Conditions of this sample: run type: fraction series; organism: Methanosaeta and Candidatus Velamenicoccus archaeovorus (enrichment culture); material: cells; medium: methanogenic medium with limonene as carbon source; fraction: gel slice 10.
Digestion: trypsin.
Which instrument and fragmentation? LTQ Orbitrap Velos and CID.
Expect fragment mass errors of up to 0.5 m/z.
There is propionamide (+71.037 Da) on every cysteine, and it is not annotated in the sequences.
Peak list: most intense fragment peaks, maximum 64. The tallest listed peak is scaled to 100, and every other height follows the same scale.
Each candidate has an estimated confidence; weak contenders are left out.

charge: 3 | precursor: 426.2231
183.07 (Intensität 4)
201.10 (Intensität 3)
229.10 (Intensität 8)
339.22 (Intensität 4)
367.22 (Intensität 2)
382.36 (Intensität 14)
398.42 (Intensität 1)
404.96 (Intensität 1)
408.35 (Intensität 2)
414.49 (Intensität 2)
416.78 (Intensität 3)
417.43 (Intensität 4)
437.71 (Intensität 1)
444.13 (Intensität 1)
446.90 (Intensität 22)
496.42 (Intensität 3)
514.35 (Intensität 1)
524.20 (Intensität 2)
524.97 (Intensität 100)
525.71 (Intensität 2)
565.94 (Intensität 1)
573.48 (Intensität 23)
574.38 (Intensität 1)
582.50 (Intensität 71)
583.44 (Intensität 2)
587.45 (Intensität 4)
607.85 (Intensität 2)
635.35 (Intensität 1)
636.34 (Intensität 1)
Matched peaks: 382.36 is y6++, 446.90 is y7++ +E, 524.97 is y9++ +GV, 582.50 is y10++ +D, 229.10 is b2 +LD, 339.22 is b6++, 417.43 is b7++ +R, 573.48 is y10-H2O++, 367.22 is b4-H2O, 408.35 is b7-H2O++
Proposed peptides: {"LDGVEYRPAEK": "99%"}
Modifications: none | Error: +1.2 ppm | Bonds covered: 6 of 10 | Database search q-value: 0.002 | Specificity: one end was not made by the enzyme | Order not shown by the fragments: G3-V4, P8-K11